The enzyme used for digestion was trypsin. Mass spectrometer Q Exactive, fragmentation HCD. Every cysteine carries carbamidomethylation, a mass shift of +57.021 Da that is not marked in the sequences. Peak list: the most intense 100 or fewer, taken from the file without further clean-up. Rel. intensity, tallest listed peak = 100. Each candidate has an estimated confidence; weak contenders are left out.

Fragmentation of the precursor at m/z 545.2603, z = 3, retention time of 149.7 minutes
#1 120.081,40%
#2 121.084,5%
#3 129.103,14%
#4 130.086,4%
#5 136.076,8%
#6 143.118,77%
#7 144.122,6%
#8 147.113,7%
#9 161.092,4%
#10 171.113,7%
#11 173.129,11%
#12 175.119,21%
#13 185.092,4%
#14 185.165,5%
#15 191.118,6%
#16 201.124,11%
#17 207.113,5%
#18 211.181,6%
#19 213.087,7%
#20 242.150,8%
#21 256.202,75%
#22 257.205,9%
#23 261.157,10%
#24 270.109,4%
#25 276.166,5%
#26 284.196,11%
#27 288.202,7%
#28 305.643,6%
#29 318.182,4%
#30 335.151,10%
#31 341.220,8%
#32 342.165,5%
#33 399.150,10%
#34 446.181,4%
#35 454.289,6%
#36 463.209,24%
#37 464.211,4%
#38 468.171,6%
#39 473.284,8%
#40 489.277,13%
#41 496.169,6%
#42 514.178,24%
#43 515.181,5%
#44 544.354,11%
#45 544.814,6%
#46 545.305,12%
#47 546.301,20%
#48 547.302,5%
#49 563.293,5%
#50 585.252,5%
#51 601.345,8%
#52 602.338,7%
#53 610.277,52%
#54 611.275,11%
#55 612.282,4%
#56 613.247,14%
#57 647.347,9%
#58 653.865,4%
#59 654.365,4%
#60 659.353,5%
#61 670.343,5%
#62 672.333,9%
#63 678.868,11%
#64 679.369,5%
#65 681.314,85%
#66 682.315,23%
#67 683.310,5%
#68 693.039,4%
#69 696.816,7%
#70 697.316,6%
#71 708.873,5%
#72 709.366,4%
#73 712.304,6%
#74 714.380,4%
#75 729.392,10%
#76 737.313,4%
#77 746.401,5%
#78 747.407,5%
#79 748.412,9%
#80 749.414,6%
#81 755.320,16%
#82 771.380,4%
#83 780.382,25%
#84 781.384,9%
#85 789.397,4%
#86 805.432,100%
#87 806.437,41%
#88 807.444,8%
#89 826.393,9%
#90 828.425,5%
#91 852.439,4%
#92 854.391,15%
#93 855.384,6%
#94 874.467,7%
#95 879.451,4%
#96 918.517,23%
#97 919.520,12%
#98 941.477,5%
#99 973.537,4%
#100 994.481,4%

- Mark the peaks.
  imm F (120.081), imm F 13C (121.084), y1 (175.119), b3 (242.150), int. PDG (270.109), y4(2+) (305.643), int. VAF (318.182), y2 (335.151), int. PDGE (399.150), y3-NH3 (446.181), y3 (463.209), y3 13C (464.211), int. PDGED (514.178), int. PDGED 13C (515.181), y4 (610.277), y4 13C (611.275), y4 13C2 (612.282), int. PDGEDV (613.247), y5 (681.314), y5 13C (682.315), y12(2+) (696.816), y12(2+) 13C (697.316), b8-H2O (737.313), b8 (755.320), y6 (780.382), y6 13C (781.384), a9 (826.393), b9 (854.391), y7 (879.451), y8 (994.481)

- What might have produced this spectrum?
  AGLPDGEDVVAFQCR
Chance of being right: 99%

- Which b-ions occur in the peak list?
  b3, b8 and b9.

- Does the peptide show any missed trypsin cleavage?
  Zero.

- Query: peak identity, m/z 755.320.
  What appears at m/z 755.320 is b8, namely the first 8 residues (AGLPDGED), charge 1+.